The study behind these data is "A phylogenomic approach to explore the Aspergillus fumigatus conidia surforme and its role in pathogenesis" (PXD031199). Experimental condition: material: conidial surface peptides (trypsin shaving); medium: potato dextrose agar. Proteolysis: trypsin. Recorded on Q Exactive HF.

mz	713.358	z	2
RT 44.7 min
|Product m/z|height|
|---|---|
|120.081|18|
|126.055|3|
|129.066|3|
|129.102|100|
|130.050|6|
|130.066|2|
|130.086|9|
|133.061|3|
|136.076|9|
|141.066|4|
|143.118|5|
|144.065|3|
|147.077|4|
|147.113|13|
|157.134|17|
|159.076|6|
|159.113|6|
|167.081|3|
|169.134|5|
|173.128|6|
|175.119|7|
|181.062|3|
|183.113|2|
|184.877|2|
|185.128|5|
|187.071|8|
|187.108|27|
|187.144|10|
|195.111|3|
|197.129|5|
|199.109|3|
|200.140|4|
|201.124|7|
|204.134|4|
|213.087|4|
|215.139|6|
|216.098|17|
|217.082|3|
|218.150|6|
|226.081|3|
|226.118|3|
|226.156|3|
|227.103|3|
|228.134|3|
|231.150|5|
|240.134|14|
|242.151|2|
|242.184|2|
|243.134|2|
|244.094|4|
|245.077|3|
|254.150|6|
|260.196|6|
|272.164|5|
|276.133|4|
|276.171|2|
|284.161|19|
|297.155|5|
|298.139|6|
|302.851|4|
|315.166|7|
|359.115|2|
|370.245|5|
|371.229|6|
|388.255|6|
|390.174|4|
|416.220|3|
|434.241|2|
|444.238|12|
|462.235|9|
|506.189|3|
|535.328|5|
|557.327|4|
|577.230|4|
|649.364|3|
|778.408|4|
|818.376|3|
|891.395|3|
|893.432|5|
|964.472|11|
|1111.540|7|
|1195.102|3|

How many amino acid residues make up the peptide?
Length: 12 residues.

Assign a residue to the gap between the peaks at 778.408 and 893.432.
With a residue mass of 115.027, aspartate (D) matches the gap of 115.024.

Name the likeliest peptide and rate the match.
1. GEKFADENFQLK - very strong, 99%

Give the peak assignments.
Imm-F 120.081; y1-H2O 129.102; y1-NH3 130.086; y1 147.113; a2 159.076; b2 187.071; y2-H2O 242.184; y2 260.196; b3-H2O 297.155; b3-NH3 298.139; b3 315.166; y3-H2O 370.245; y3-NH3 371.229; y3 388.255; NFQ internal 390.174; a4 434.241; b4 462.235; DENF internal 506.189; y4 535.328; y5 649.364; y6 778.408; b8 891.395; y7 893.432; y8 964.472; y9 1111.540

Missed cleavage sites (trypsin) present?
1 left uncut: after K3.